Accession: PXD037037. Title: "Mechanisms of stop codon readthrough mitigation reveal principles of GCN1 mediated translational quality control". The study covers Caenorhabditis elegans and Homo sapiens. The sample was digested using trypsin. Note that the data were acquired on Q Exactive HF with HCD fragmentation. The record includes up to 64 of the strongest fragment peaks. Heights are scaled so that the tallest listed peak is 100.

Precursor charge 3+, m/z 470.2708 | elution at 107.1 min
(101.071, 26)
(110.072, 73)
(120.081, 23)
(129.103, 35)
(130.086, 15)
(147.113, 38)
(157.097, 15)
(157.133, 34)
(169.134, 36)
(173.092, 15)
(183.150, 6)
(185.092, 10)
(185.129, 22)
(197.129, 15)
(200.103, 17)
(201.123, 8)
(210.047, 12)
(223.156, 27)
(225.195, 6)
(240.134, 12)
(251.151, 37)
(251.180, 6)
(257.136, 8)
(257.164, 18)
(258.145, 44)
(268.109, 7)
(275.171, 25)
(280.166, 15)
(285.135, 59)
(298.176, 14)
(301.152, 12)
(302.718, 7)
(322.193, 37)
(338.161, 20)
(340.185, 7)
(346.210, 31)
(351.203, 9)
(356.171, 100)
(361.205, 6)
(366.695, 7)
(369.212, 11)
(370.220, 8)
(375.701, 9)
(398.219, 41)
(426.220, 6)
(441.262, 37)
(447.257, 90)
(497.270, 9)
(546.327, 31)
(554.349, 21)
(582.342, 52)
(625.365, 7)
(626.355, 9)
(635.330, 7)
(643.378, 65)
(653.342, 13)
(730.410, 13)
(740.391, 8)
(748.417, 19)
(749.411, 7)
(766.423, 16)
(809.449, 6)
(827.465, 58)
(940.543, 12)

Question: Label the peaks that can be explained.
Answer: Imm-Q = 101.071 | Imm-H = 110.072 | Imm-F = 120.081 | y1-H2O = 129.103 | y1-NH3 = 130.086 | y1 = 147.113 | internal-PS-CO = 157.097 | a2 = 157.133 | internal-PV-CO = 169.134 | internal-TA = 173.092 | internal-PS = 185.092 | b2 = 185.129 | internal-PV = 197.129 | internal-AQ = 200.103 | internal-VT = 201.123 | internal-HL-CO = 223.156 | internal-HL = 251.151 | y2-NH3 = 258.145 | y2 = 275.171 | internal-LPS-H2O = 280.166 | internal-FH = 285.135 | internal-LPS = 298.176 | internal-TAQ = 301.152 | y6 2+ = 322.193 | y3 = 346.210 | internal-AFH = 356.171 | internal-PVTA = 369.212 | internal-FHL = 398.219 | y4 = 447.257 | internal-PVTAQ = 497.270 | y5 = 546.327 | a5 = 554.349 | b5 = 582.342 | y6-H2O = 625.365 | y6-NH3 = 626.355 | y6 = 643.378 | y7 = 730.410 | b7-H2O = 748.417 | b7 = 766.423 | y8-H2O = 809.449 | y8 = 827.465 | y9 = 940.543

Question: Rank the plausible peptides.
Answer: IAFHLPSPVTAQK (prob. 99%)

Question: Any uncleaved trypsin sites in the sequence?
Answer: Count: 0.

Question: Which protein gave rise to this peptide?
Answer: Elongation factor 2 (eef-2, P29691, Caenorhabditis elegans), residues 348 to 360.